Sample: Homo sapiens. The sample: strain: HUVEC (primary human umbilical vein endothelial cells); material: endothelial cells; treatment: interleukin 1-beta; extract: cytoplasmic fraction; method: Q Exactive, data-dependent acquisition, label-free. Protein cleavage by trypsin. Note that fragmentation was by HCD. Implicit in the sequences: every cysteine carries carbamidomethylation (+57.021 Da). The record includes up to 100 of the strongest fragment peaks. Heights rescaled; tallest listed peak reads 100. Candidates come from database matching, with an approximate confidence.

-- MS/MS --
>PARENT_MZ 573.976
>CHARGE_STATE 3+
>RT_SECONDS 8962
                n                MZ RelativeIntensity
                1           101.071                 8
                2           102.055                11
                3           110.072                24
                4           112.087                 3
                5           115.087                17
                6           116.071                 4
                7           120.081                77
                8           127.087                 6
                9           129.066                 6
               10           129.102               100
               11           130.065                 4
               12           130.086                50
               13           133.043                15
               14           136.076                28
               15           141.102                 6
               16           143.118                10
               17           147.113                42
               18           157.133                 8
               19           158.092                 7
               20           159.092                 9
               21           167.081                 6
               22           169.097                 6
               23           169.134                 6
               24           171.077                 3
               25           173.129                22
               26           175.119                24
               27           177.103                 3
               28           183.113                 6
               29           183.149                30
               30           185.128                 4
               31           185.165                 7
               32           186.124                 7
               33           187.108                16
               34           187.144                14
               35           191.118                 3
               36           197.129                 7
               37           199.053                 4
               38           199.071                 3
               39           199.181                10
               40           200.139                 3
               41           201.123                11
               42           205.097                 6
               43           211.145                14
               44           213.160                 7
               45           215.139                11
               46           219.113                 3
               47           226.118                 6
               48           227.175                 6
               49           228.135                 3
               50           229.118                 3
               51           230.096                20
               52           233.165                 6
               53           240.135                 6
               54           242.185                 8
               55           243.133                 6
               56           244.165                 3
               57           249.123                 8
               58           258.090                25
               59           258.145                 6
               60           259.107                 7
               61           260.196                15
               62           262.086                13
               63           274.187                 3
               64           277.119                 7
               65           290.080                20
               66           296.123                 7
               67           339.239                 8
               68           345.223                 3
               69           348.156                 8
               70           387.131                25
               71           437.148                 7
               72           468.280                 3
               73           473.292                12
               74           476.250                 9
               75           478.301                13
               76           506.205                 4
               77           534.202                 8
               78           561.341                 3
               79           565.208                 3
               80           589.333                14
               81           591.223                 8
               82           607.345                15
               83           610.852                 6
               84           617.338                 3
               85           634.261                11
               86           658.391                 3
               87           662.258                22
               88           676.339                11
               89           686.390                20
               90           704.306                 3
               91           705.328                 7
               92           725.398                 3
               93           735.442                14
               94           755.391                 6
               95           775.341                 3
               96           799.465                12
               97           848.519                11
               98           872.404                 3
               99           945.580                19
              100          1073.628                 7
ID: LPCEFGAPLKEFAIK
P(correct): 99%
Organism: Homo sapiens
Precursor neutral mass: 1718.906 Da
Residues whose order the peaks leave open: L1-P2, C3-E4, F12-A13
Fragment matches: 147.113 [y1], 260.196 [y2], 478.301 [y4], 607.345 [y5], 735.442 [y6], 848.519 [y7], 945.580 [y8], 473.292 [y8(2+)], 1073.628 [y10], 610.852 [y11(2+)], 755.391 [y13(2+)], 211.145 [b2], 704.306 [b6], 775.341 [b7], 872.404 [b8], 129.102 [y1-H2O], 130.086 [y1-NH3], 242.185 [y2-H2O], 589.333 [y5-H2O], 183.149 [a2], 226.118 [internal-GAP], 339.239 [internal-PLK], 348.156 [internal-EFA], 387.131 [internal-PCE], 437.148 [internal-CEF], 468.280 [internal-PLKE], 476.250 [internal-KEFA], 534.202 [internal-PCEF], 591.223 [internal-PCEFG], 662.258 [internal-PCEFGA], 686.390 [internal-PLKEFA], 102.055 [immonium E], 120.081 [immonium F], 133.043 [immonium C(cam)]